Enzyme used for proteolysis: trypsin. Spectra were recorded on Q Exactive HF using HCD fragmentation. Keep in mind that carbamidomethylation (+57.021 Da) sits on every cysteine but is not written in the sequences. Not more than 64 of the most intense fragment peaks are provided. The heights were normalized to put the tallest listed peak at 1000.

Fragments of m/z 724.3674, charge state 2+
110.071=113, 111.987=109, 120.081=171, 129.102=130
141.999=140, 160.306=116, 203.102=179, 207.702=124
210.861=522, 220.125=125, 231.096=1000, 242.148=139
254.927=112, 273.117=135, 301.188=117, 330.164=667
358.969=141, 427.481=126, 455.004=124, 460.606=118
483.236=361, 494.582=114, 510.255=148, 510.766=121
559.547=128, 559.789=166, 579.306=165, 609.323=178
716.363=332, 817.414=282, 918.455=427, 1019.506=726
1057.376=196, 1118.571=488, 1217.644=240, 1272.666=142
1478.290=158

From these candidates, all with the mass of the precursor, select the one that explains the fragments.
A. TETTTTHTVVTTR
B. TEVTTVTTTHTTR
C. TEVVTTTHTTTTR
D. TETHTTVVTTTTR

C, sequence TEVVTTTHTTTTR.

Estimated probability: 0.99
Annotation:
579.31 → y_5
716.36 → y_6
817.41 → y_7
918.46 → y_8
1019.51 → y_9
510.26 → y_9++
1118.57 → y_10
559.79 → y_10++
1217.64 → y_11
609.32 → y_11++
231.10 → b_2
330.16 → b_3
203.10 → a_2
110.07 → imm H